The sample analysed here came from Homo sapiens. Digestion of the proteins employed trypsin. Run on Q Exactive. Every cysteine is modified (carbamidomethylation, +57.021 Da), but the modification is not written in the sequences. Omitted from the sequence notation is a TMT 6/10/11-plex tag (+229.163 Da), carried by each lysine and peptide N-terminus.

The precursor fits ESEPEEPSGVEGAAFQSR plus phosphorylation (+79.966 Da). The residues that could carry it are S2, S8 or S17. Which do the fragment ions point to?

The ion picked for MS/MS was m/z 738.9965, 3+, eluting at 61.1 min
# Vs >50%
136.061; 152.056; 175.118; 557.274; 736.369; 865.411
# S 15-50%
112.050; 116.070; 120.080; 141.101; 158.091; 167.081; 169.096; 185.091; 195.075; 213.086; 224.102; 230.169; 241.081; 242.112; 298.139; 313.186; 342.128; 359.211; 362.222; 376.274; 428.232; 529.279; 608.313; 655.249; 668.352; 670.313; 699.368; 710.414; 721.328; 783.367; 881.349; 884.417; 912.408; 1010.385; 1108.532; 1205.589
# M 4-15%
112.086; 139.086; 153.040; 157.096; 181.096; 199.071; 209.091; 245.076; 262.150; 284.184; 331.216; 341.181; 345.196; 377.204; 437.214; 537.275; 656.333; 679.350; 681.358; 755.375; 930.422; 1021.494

A fit to b3 at 655.249, b6 at 1010.385 and y11 at 1108.532 is obtained with S2 and not with S8. When tested against y7 at 736.369, y8 at 865.411 and b6 at 1010.385, the placement at S2 holds and the placement at S17 does not. S2 bears the modification, and the peptide is ES(ph)EPEEPSGVEGAAFQSR.

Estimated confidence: near certain, 99%
Fragment annotation: y1 (175.118) | b3-H3PO4 (557.274) | y7 (736.369) | y8 (865.411) | whole tag (230.169) | b6-H3PO4 (912.408) | imm(F) (120.080) | b2-H3PO4 (428.232) | internal PSG-H2O (224.102) | b6 (1010.385) | b1 (359.211) | b5-H3PO4 (783.367) | y11 (1108.532) | y1-NH3 (158.091) | internal PS-H2O (167.081) | internal PS (185.091) | b3 (655.249) | internal PSG (242.112) | y12 (1205.589) | b5 (881.349) | y5 (608.313) | y2 (262.150) | internal GV (157.096) | y4 (537.275) | imm(R-NH3) (112.086) | y10 (1021.494) | a1 (331.216) | y6 (679.350) | internal PSGV (341.181)